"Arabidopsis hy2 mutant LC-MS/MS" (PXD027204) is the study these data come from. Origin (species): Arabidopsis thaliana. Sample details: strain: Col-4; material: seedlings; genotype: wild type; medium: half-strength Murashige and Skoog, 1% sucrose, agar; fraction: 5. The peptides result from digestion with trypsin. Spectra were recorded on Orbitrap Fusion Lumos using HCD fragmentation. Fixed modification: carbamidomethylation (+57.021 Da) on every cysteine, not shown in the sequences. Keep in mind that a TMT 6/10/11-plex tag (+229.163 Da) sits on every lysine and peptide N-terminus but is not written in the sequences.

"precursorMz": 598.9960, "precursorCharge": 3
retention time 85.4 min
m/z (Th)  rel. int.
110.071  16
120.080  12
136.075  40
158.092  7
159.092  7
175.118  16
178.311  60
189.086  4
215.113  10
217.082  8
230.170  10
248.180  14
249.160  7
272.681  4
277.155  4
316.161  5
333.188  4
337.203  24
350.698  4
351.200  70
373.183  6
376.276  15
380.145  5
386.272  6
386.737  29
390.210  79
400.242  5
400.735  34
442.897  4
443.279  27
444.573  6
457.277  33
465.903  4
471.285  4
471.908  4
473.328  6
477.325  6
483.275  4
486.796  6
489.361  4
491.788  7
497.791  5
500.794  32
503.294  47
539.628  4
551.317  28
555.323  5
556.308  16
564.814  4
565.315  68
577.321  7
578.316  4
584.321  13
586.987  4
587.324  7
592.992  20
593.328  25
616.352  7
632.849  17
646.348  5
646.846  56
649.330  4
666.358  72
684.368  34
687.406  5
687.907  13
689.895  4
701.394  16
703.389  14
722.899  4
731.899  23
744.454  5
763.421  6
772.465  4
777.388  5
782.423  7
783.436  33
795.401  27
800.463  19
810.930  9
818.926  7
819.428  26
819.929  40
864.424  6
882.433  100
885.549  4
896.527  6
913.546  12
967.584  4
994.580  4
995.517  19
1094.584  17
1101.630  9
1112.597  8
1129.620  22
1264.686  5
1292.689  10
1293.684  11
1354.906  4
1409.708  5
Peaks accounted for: 136.08 imm Y; 158.09 y1-17; 159.09 imm W; 175.12 y1; 189.09 int. SE-28; 215.11 y2-17; 217.08 int. SE; 230.17 cleaved tag; 249.16 int. YI-28; 277.16 int. YI; 316.16 y3-17; 333.19 y3; 351.20 b3^2+; 373.18 y4-17; 380.15 int. SEY; 386.27 b1; 390.21 y4; 400.74 b4^2+; 457.28 b5^2+; 491.79 b6-18^2+; 500.79 b6^2+; 503.29 y5; 555.32 b2-17; 556.31 b7-18^2+; 565.32 b7^2+; 592.99 precursor-18^3+; 593.33 precursor-18^3+ iso1; 646.85 b8^2+; 649.33 y6-17; 666.36 y6; 684.37 b3-17; 701.39 b3; 703.39 b9^2+; 722.90 b10-18^2+; 731.90 b10^2+; 772.47 a4; 777.39 y7-18; 782.42 b11^2+; 783.44 b4-17; 795.40 y7; 800.46 b4; 810.93 b12^2+; 864.42 y8-18; 882.43 y8; 885.55 a5; 896.53 b5-17; 913.55 b5; 995.52 y9; 1094.58 y10; 1101.63 a7; 1112.60 b7-17; 1129.62 b7; 1264.69 a8; 1292.69 b8; 1293.68 b8 iso1; 1409.71 y12
Possible peptides:
- RWEVISEYIGTGR [very high, 99%]
Calculated mass: 1793.9627 Da; Error: +1.9 ppm; Explained intensity: 70%; Precursor neutral mass: 1793.966 Da; Order taken from the database: W2-E3